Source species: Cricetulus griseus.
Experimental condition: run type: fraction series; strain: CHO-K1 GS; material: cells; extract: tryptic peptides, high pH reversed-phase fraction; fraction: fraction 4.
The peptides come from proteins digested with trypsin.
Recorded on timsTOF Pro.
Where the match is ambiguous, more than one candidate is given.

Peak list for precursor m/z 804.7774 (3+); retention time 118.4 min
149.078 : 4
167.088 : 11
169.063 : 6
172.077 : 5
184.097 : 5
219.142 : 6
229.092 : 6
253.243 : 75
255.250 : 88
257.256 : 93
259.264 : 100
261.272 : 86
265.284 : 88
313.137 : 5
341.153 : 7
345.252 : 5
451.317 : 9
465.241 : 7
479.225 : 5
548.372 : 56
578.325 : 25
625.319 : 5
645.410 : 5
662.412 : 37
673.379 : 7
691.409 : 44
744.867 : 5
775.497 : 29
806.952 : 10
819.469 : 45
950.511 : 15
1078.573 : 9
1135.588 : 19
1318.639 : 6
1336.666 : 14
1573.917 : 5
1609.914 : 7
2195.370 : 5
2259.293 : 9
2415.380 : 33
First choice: [TMTpro]-C[Carbamidomethyl]IIQMQGNSTSIINPK[TMTpro]
Confidence: near certain
PTMs: a TMTpro tag on the N-terminus, carbamidomethylation on C1 and a TMTpro tag on K16
Theoretical neutral mass: 2411.3162 Da
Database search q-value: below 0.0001
Protein match: plus-end-directed kinesin ATPase (LOC100770947, A0A8C2MVX9)
Protein positions: 26-41
Protein's organism: Cricetulus griseus
Precursor neutral mass: 2411.310 Da
Order not fixed by the main ion series: N8-S9, T10-I12
Annotated peaks: {"451.317": "y1", "548.372": "y2", "662.412": "y3", "775.497": "y4", "465.241": "b1", "578.325": "b2", "691.409": "b3", "819.469": "b4", "950.511": "b5", "1078.573": "b6", "1135.588": "b7", "1336.666": "b9", "1318.639": "b9-H2O"}